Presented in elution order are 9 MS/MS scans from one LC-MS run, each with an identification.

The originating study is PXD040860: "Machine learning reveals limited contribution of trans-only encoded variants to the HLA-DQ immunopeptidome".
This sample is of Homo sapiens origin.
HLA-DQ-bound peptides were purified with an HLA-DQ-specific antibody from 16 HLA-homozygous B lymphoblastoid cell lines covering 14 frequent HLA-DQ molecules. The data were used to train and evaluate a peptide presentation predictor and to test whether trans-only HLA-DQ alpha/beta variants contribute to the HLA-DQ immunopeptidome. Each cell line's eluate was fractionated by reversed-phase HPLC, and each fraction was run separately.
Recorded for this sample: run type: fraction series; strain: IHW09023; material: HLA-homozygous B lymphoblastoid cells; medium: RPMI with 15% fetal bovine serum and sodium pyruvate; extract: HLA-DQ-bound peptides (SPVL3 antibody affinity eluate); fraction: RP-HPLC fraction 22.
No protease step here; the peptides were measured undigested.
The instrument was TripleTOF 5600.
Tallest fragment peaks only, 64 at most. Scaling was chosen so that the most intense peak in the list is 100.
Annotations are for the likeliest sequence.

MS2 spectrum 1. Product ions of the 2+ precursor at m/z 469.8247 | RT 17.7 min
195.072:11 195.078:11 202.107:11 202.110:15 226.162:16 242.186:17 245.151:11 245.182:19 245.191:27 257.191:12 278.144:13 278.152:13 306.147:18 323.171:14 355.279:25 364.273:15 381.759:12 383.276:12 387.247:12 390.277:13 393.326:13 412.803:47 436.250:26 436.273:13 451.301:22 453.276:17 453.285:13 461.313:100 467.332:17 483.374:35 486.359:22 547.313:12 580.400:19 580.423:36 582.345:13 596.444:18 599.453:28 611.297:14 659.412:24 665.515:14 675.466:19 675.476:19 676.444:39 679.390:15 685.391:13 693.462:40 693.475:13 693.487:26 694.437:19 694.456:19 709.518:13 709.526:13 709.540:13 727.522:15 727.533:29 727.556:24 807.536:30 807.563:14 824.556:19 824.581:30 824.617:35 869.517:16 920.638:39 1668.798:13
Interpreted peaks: b2-NH3 = 195.078; y2 = 245.182; b3-NH3 = 323.171; y6++ = 364.273; y7++ = 412.803; b4-NH3 = 436.250; b4 = 453.285; parent-NH3++ = 461.313; int(PKLK) = 467.332; y4 = 486.359; y5 = 599.453; b6-H2O = 676.444; int(PKLKIL) = 693.487; b6 = 694.456; y6 = 727.533; b7 = 807.536; y7-NH3 = 807.563; y7 = 824.581
Rank 1: NPKLKILL (98%)
Modifications: none
Formula: C45H83N11O10
Explained intensity: 38%
Precursor neutral mass: 937.635 Da

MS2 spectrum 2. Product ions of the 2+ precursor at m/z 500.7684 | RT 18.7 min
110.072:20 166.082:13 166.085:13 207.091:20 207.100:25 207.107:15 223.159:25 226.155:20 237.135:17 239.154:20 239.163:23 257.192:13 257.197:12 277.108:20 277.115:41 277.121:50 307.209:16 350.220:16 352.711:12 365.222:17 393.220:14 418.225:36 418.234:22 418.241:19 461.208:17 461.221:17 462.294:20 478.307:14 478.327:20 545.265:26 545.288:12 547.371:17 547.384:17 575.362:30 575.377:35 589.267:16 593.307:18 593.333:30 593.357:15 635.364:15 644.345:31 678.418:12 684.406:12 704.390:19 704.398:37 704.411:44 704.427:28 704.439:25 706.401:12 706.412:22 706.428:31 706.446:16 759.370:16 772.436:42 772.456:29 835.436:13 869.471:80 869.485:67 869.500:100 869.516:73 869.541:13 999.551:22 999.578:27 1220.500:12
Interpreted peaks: imm(H) = 110.072; y1 = 166.085; y2-H2O = 277.121; int(VHI) = 350.220; int(KVH) = 365.222; b7++ = 418.225; int(KVHI) = 478.307; y4 = 545.265; int(PKVHI) = 575.362; b5 = 593.333; y5 = 644.345; a6 = 678.418; int(PKVHIE) = 704.411; b6 = 706.412; y6 = 772.436; b7 = 835.436; y7 = 869.485
Rank 1: MPKVHIEF (95%)
Modifications: none
Formula: C47H73N11O11S
Explained intensity: 30%
Precursor neutral mass: 999.522 Da

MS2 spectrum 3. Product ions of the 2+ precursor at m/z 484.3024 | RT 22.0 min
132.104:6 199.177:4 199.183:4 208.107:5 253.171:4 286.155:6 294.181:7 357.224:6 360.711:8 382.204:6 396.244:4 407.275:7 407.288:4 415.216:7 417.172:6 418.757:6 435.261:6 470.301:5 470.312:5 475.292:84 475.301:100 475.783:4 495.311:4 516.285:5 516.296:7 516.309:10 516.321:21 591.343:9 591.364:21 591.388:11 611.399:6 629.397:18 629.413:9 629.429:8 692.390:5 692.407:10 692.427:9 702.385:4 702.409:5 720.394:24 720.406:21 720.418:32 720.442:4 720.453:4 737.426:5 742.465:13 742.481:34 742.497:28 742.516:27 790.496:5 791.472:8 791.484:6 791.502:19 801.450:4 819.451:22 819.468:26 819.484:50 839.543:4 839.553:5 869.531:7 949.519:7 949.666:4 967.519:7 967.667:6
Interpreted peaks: y1 = 132.104; b2-H2O = 208.107; b6-NH3++ = 360.711; b7++ = 418.757; b4-NH3 = 435.261; parent-H2O++ = 475.292; parent-NH3++ = 475.783; y4 = 516.309; b5-NH3 = 591.364; y5-H2O = 611.399; y5 = 629.397; b6-NH3 = 720.406; b6 = 737.426; y6 = 742.481; b7-NH3 = 819.468; y7 = 839.543
Rank 1: QPLLREVL (95%)
Modifications: none
Formula: C44H78N12O12
Explained intensity: 32%
Precursor neutral mass: 966.590 Da

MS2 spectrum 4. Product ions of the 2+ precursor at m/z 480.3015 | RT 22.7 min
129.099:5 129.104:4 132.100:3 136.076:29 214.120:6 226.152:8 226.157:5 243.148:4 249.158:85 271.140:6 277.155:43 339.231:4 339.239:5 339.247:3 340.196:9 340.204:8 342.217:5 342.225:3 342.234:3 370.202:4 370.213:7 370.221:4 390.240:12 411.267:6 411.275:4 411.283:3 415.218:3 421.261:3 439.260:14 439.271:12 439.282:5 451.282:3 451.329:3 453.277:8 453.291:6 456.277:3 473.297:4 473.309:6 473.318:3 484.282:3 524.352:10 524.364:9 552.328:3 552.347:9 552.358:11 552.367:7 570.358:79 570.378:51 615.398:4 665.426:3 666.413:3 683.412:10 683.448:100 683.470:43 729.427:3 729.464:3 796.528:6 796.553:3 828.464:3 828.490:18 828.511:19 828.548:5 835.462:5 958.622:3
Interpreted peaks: y1 = 132.100; imm(Y) = 136.076; int(NV) = 214.120; int(PK) = 226.157; int(KN) = 243.148; a2 = 249.158; b2 = 277.155; int(LPK) = 339.239; int(PKN) = 340.196; int(KNV) = 342.217; y6++ = 342.225; b3 = 390.240; int(PKNV) = 439.271; int(LPKN) = 453.277; y4-NH3 = 456.277; y4 = 473.309; y5 = 570.358; b5 = 615.398; y6-NH3 = 666.413; y6 = 683.448; b6 = 729.427; y7 = 796.528; b7 = 828.490
Rank 1: YILPKNVL (99%)
Modifications: none
Formula: C47H78N10O11
Explained intensity: 59%
Precursor neutral mass: 958.588 Da

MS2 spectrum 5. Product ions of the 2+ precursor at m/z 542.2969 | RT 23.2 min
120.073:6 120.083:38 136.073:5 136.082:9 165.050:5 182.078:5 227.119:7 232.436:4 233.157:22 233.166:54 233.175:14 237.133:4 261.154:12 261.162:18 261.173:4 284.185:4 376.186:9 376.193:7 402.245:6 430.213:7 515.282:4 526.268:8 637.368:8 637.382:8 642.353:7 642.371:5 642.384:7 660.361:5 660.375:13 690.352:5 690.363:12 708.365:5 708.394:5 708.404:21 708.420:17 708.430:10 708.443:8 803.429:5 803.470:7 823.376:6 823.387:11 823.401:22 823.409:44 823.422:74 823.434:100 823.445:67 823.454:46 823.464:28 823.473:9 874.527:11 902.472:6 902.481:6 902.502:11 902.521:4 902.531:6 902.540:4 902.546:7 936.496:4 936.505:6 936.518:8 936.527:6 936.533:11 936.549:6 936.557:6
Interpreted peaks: imm(F) = 120.083; imm(Y) = 136.073; y1 = 182.078; a2 = 233.166; b2 = 261.162; b3 = 376.186; y5 = 637.368; b6 = 690.352; y6 = 708.404; b7 = 803.429; y7 = 823.434; b8 = 902.502; y8 = 936.518
Rank 1: FIDASRLVY (95%)
Modifications: none
Formula: C51H78N12O14
Explained intensity: 32%
Precursor neutral mass: 1082.579 Da

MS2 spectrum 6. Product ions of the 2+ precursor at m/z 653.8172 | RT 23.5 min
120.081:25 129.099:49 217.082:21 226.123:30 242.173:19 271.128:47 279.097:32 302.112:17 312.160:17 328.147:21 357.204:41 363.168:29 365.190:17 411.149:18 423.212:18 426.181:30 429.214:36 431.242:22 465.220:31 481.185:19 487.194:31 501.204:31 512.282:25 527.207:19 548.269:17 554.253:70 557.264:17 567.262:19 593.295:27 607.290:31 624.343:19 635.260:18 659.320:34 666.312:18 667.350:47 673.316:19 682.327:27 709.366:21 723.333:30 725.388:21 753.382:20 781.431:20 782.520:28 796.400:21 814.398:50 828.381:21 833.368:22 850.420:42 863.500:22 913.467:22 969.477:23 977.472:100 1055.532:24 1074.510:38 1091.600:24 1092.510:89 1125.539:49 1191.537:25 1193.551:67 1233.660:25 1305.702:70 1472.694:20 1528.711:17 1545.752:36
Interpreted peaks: imm(F) = 120.081; b3-H2O = 312.160; y4 = 554.253; y5 = 667.350; a6 = 725.388; b6 = 753.382; y6-H2O = 796.400; y6 = 814.398; b7-H2O = 863.500; y7 = 977.472; y8-H2O = 1074.510; y8 = 1092.510; b9 = 1125.539; y9 = 1193.551
Rank 1: LTDYFLKDEY (99%)
Modifications: none
Formula: C62H87N11O20
Explained intensity: 33%
Precursor neutral mass: 1305.620 Da

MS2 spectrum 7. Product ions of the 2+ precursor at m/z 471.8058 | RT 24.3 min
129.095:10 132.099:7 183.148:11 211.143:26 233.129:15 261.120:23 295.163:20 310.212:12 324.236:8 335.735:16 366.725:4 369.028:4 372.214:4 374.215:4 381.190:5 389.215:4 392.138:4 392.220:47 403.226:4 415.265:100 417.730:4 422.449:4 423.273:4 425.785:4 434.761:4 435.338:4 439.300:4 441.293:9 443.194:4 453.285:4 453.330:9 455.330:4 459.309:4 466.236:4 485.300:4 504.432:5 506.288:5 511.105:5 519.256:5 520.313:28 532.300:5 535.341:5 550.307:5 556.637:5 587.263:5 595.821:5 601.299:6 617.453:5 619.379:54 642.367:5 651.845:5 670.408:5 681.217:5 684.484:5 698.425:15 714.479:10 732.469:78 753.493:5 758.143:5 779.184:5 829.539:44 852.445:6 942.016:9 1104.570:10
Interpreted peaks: y1 = 132.099; a2 = 183.148; b2 = 211.143; int(PY-CO) = 233.129; int(PY) = 261.120; y2 = 295.163; int(PLV) = 310.212; b3 = 324.236; y6++ = 366.725; int(KPY) = 389.215; y3 = 392.220; y7++ = 415.265; y4 = 520.313; y5 = 619.379; int(PLVKPY) = 698.425; y6 = 732.469; y7 = 829.539
Rank 1: LPLVKPYL (99%)
Modifications: none
Formula: C48H79N9O10
Explained intensity: 66%
Precursor neutral mass: 941.597 Da

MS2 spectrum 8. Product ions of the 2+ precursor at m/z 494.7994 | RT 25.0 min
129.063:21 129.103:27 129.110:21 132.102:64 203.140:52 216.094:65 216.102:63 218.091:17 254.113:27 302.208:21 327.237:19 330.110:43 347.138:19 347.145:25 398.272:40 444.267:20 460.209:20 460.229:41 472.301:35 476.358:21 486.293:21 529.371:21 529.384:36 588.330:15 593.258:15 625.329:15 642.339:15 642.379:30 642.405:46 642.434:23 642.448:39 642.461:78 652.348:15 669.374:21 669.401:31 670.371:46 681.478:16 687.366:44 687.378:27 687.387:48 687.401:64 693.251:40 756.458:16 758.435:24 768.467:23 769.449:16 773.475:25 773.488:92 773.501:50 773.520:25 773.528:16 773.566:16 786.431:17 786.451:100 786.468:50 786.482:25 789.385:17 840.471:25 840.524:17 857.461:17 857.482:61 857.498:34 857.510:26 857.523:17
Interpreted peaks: y1 = 132.102; y2 = 203.140; b2 = 216.094; y3 = 302.208; int(KVV) = 327.237; b3-NH3 = 330.110; b3 = 347.138; int(KVVA) = 398.272; y8++ = 444.267; b4 = 460.229; int(MLKV) = 472.301; parent-NH3++ = 486.293; y5 = 529.371; b5 = 588.330; y6 = 642.461; b6-H2O = 669.374; b6-NH3 = 670.371; b6 = 687.387; y7-NH3 = 756.458; b7-H2O = 768.467; b7-NH3 = 769.449; y7 = 773.501; b7 = 786.451; b8-NH3 = 840.471; b8 = 857.498
Rank 1: TNMLKVVAL (99%)
Modifications: none
Formula: C44H81N11O12S
Explained intensity: 45%
Precursor neutral mass: 987.584 Da

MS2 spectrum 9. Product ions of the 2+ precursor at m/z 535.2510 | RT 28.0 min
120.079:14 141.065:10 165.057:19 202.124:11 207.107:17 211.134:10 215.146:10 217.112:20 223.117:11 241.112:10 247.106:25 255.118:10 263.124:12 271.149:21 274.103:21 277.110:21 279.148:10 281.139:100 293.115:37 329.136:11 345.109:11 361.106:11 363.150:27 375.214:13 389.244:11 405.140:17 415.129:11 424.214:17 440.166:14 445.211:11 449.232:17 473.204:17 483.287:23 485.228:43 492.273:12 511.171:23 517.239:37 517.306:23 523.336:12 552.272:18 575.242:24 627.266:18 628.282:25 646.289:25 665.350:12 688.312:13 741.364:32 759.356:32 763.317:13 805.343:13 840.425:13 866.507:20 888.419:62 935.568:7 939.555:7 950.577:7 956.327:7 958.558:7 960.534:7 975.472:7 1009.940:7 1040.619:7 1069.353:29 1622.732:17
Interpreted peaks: b2-H2O = 141.065; b3 = 274.103; y2-H2O = 293.115; b4 = 405.140; y3 = 424.214; y4 = 552.272; b6-H2O = 628.282; b6 = 646.289; y5 = 665.350; b7-H2O = 741.364; b7 = 759.356; b8 = 888.419
Rank 1: ASDMLQLEY (95%)
Modifications: none
Formula: C46H72N10O17S
Explained intensity: 26%
Precursor neutral mass: 1068.487 Da